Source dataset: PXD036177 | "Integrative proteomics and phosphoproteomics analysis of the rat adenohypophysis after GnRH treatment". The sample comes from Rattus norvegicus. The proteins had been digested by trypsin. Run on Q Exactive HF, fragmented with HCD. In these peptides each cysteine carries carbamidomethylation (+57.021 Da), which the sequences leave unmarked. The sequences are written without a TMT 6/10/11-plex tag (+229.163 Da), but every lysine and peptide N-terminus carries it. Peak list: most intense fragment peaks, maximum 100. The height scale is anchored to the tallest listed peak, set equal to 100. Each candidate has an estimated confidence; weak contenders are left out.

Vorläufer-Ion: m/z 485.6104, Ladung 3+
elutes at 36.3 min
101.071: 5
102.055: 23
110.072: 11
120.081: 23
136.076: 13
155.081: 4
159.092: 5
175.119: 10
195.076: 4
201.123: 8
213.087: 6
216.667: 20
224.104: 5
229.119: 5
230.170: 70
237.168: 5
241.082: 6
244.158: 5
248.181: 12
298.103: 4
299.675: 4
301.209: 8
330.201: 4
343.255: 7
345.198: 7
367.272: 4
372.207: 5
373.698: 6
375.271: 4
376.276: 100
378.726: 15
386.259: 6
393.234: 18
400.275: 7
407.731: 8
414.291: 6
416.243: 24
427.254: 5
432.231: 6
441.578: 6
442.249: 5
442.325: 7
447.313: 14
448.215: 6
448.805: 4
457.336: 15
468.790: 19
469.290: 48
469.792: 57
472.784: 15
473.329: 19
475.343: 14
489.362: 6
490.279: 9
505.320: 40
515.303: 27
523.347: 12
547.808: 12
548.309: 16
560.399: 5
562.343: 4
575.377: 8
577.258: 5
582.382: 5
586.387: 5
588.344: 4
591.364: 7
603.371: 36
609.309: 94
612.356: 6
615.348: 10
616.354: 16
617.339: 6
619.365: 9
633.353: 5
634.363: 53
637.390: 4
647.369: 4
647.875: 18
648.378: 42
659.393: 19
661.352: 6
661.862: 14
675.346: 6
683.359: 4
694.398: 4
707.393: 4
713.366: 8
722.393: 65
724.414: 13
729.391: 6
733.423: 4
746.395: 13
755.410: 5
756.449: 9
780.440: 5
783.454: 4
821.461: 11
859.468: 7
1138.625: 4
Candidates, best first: {"YTDLVEEK": "98%"}
Mods: only the fixed ones
Elemental formula: C60[13C]8H109N11[15N]2O21
Theoretical neutral mass: 1453.8070 Da
Matched intensity: 37%
Bond coverage: 6 of 7
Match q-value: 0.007
Protein match: Calpain-6 (Capn6, O88501)
Location: 204-211
Observed mass: 1453.809 Da
Order taken from the database: T2-D3
Marked peaks: 102.055 (E immonium); 136.076 (Y immonium); 230.170 (whole tag); 244.158 (y2-18(2+)); 376.276 (y1); 393.234 (b1); 505.320 (y2); 609.309 (b3); 616.354 (y3-18); 617.339 (y3-17); 634.363 (y3); 694.398 (a4); 722.393 (b4); 821.461 (b5)
Probably co-isolated: YPIPPPDAK (3+, m/z 485.96): 447.313 (y2); 562.343 (y3); 603.371 (b3); 659.393 (y4); 756.449 (y5)